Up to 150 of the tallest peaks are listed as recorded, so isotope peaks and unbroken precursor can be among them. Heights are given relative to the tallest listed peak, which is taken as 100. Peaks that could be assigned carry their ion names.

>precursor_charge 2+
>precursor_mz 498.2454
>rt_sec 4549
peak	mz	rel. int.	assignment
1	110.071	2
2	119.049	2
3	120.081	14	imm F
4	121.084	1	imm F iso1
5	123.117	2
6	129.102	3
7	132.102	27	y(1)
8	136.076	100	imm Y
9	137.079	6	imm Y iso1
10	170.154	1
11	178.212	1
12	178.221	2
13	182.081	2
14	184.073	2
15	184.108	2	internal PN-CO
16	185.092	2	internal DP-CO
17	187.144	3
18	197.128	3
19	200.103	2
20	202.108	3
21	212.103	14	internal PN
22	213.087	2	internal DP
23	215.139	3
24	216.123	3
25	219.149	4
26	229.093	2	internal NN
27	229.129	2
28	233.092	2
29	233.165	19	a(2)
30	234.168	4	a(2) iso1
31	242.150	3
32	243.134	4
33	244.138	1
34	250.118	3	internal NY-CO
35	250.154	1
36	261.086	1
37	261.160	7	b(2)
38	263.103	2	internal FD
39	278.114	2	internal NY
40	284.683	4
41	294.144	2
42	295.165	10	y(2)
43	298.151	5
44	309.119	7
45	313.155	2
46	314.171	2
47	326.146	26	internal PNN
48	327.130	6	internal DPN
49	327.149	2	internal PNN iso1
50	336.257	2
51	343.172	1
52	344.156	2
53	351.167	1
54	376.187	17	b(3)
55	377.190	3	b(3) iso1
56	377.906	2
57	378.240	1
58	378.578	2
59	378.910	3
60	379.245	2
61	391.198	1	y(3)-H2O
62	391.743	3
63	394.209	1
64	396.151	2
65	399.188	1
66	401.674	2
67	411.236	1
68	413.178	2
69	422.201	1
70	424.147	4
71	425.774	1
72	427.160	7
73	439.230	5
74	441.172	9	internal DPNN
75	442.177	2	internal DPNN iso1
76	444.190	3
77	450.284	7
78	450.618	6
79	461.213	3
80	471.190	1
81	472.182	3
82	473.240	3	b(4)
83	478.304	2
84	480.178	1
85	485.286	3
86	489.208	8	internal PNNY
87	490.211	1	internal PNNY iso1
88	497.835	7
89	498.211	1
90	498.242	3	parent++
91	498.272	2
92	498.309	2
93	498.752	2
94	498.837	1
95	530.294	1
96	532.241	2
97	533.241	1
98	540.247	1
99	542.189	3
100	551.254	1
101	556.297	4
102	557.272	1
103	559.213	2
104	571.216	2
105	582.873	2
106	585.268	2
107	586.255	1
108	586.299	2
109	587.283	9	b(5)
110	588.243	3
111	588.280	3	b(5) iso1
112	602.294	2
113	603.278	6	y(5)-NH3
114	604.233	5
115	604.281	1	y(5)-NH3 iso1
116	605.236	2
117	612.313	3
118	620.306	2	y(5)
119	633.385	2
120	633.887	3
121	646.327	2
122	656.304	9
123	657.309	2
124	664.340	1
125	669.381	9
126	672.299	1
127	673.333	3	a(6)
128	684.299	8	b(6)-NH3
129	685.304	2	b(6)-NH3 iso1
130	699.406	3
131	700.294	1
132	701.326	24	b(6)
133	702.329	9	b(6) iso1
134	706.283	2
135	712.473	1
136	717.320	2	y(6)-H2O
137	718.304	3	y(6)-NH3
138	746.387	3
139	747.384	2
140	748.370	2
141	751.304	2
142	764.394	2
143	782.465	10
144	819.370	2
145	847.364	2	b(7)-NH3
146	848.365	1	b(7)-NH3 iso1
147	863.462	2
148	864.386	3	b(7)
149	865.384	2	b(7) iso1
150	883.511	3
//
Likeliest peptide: IFDPNNYL (secure)
Explained intensity: 58%
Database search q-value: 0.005
From protein: Apolipoprotein B-100 (APOB, P04114)
Taxon: Homo sapiens
Neutral mass: 994.476 Da

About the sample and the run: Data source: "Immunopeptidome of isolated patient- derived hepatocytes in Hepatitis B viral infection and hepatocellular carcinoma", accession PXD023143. Sample organism: Homo sapiens. Recorded for this sample: extract: HLA-I bound peptides (immunoprecipitation). The peptides under study were measured in the absence of a protease digestion step. Mass spectrometer Orbitrap Fusion Lumos, fragmentation HCD.